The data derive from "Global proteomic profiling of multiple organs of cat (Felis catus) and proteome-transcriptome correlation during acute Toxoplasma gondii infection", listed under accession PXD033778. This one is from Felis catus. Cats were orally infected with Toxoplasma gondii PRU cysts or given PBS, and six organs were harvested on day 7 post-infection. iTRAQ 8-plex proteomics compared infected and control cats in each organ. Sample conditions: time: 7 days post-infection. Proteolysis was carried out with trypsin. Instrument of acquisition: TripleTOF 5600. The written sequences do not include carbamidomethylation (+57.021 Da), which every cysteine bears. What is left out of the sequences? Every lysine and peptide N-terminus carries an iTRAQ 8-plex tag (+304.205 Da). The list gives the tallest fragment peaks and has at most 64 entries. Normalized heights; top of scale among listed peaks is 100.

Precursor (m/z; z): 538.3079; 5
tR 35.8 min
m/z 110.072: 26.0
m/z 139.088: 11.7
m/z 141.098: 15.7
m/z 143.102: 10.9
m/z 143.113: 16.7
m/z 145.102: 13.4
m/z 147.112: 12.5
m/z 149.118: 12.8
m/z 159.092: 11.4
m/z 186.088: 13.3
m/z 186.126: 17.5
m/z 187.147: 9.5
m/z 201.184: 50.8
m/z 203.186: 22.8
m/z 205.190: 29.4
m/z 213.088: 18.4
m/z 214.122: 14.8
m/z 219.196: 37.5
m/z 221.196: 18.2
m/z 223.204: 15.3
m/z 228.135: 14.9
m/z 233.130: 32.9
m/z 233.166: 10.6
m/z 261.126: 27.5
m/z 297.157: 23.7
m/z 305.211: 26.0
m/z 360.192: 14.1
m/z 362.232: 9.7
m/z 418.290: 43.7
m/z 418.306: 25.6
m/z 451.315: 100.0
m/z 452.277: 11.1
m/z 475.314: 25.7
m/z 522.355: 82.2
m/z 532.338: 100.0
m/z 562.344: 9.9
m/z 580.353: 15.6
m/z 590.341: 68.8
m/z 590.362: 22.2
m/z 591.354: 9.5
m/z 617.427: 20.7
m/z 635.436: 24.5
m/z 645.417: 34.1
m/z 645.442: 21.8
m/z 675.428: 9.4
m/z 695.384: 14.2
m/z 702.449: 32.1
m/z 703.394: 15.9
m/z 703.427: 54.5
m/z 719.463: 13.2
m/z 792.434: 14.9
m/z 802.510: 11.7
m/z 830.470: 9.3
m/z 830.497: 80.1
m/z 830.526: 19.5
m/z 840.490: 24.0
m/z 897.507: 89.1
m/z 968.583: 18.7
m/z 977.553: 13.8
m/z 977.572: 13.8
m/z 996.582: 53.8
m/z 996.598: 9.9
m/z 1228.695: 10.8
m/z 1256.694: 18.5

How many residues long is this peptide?
The peptide is 19 residues long.

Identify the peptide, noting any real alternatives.
GIDIHGVPYVINVTLPDEK
Match confidence: 0.99

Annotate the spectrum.
451.32  y1
580.35  y2
695.38  y3
792.43  y4
362.23  b1
475.31  b2
590.34  b3
703.43  b4
840.49  b5
897.51  b6
996.58  b7
1256.69  b9
562.34  a3
675.43  a4
968.58  a7
1228.70  a9
360.19  int. VPY
110.07  imm H
305.21  intact tag